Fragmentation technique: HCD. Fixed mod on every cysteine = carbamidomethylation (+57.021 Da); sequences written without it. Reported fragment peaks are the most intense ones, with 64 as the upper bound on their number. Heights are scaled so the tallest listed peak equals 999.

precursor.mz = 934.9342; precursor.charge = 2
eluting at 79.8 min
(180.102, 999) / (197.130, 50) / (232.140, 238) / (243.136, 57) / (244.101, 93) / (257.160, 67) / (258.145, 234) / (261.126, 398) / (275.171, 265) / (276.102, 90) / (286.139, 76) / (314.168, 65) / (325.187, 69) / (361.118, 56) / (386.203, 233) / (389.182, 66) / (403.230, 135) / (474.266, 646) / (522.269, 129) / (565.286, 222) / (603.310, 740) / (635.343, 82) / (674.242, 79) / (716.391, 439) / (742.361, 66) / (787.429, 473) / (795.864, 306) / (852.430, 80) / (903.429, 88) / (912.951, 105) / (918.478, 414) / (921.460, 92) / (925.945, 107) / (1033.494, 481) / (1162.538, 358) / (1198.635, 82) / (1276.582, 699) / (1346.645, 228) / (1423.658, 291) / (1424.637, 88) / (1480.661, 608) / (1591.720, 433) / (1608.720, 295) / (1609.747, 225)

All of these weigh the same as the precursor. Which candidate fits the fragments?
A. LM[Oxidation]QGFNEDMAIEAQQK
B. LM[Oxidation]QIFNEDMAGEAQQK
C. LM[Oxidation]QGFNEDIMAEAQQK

Best fit: A
Match counts for b and y ions: 15 for A, 8 for B and 13 for C.

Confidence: 99%
Explained peaks:
b2-CH4SO: 197.130
y2-H2O: 257.160
y2-NH3: 258.145
b2: 261.126
y2: 275.171
internal M[Oxidation]Q: 276.102
internal AIE: 314.168
b3-CH4SO: 325.187
y3-NH3: 386.203
b3: 389.182
y3: 403.230
y4: 474.266
y5: 603.310
y6: 716.391
y7: 787.429
y14-H2O 2+: 795.864
y8: 918.478
y9: 1033.494
y10: 1162.538
y11: 1276.582
y12: 1423.658
y13: 1480.661
y14-NH3: 1591.720
y14: 1608.720